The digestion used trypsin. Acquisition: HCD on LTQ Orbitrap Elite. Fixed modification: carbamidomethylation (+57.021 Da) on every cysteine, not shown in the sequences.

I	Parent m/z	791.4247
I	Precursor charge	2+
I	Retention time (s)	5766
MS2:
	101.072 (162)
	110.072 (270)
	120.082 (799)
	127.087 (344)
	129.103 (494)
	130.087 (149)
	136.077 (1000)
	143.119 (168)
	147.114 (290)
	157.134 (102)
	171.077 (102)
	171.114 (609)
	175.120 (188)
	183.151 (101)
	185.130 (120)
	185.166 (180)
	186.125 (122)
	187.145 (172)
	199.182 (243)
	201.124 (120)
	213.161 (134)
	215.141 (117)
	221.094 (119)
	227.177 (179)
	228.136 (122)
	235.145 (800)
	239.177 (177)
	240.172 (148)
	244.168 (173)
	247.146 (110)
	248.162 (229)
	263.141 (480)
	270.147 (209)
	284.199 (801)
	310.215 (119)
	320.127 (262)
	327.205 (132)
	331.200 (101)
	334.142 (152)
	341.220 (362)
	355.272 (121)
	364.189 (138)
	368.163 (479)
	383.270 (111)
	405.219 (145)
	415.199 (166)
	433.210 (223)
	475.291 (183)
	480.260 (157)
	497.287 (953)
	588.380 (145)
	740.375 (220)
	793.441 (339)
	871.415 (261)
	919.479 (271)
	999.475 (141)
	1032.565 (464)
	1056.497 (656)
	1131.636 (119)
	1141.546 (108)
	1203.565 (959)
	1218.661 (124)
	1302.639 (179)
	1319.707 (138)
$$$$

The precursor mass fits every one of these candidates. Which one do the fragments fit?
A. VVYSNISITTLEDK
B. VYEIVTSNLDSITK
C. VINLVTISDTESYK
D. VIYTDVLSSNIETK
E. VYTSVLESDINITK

E, that is, VYTSVLESDINITK.

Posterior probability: 99%
Marked peaks: y1-H2O 129.103, y1-NH3 130.087, imm. Y 136.077, y1 147.114, a2 235.145, y2 248.162, b2 263.141, INI internal 341.220, b3 364.189, b4-H2O 433.210, y4 475.291, y5 588.380, y8 919.479, y9 1032.565, y10 1131.636, y11 1218.661, y12 1319.707